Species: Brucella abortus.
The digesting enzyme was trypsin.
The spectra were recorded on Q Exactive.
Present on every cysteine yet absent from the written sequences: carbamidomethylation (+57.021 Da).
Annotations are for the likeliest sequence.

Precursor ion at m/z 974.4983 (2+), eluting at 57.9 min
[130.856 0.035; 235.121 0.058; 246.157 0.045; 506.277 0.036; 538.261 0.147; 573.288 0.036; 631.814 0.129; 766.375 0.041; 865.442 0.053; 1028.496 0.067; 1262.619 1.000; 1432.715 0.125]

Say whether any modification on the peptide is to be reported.
No, none to report.

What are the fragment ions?
246.157 -> y_2 +AR; 538.261 -> y_4 +YE; 766.375 -> y_6 +LD; 865.442 -> y_7 +V; 1028.496 -> y_8 +Y; 1262.619 -> y_10 +PH; 631.814 -> y_10^2+; 1432.715 -> y_12 +GI; 573.288 -> b_6; 235.121 -> internal PH

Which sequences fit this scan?
* VSESLGIPHYVLDYEAR (near certain, 99%)